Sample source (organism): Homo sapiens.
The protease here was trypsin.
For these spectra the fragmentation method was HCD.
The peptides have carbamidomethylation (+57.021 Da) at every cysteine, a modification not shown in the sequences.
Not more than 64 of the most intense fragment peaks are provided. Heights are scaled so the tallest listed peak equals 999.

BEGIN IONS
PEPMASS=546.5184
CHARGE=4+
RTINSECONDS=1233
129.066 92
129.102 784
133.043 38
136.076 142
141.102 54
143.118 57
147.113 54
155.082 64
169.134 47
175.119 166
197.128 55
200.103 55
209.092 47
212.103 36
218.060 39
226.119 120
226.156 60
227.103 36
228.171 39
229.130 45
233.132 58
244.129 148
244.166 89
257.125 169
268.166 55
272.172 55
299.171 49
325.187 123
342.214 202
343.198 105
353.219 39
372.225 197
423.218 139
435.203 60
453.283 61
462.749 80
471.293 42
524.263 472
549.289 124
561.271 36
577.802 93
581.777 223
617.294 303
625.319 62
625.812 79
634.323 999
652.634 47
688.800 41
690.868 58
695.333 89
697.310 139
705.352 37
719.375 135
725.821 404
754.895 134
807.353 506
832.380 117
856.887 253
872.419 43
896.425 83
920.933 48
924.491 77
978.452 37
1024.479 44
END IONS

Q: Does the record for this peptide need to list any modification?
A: Negative.

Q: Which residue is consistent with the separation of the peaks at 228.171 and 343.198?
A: The gap amounts to 115.027; the matching residue is aspartate (D) at residue mass 115.027.

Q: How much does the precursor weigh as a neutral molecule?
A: 2182.044 Da, the result of (m/z minus 1.00728) times 4.

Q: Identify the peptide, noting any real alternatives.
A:
  VKDKVYGCADGERTQATER	confident, 99%

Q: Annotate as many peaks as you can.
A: Imm-C(cam) = 133.043 | Imm-Y = 136.076 | y1 = 175.119 | b2 = 228.171 | b3-18 = 325.187 | b3 = 343.198 | internal-KDK = 372.225 | b4-18 = 453.283 | b4 = 471.293 | y9^2+ = 524.263 | y10^2+ = 581.777 | y11^2+ = 617.294 | y17^3+ = 652.634 | y12-17^2+ = 688.800 | y18^3+ = 695.333 | y12^2+ = 697.310 | y6 = 705.352 | y13^2+ = 725.821 | y14^2+ = 807.353 | y15^2+ = 856.887 | y16^2+ = 920.933 | y17^2+ = 978.452

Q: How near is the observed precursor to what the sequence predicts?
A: A theoretical m/z of 546.5182 puts the error at +0.4 ppm.

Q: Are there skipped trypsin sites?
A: The count is 3, after K2, K4 and R13.